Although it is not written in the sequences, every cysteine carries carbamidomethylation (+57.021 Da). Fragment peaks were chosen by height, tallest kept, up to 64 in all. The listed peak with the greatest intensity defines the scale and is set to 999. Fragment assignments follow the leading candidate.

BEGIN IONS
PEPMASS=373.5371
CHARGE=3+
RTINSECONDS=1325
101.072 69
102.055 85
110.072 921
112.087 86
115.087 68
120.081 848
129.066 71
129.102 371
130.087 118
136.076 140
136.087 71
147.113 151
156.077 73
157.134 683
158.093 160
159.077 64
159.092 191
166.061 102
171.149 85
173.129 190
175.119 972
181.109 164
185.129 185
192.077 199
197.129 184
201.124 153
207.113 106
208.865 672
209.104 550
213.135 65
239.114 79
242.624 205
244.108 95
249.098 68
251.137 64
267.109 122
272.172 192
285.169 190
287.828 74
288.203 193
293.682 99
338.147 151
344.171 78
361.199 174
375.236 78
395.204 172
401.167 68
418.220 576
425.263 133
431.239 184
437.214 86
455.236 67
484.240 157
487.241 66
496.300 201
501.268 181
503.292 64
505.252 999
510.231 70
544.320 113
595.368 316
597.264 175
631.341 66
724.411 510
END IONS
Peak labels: {"y1": 175.119, "y2": 361.199, "y3": 418.220, "y4": 505.252, "b2²⁺": 129.102, "b4": 501.268, "b4²⁺": 251.137, "y1-NH3": 158.093, "y2-NH3": 344.171, "y4-H2O": 487.241, "b4-NH3": 484.240, "b4-NH3²⁺": 242.624, "E immonium": 102.055, "R-NH3 immonium": 112.087, "W immonium": 159.092}
Best candidate: KKEDISGWR (99%)
Elemental formula: C49H79N15O15
Theoretical neutral mass: 1117.5880 Da
Precursor error: +1.3 ppm
Backbone bonds with an ion: 6 of 8
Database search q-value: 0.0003
Precursor neutral mass: 1117.589 Da

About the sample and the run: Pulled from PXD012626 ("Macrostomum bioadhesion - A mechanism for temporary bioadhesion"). The sample comes from Macrostomum lignano. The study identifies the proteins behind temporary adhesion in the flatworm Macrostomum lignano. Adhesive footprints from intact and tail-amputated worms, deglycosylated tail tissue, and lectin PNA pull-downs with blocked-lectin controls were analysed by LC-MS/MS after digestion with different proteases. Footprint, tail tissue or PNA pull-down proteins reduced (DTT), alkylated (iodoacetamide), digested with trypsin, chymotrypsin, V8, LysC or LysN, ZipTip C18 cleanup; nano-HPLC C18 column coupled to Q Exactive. The sample: strain: DV1; material: tail tissue; extract: deglycosylated. The enzyme used for digestion was trypsin. Measured on Q Exactive (HCD).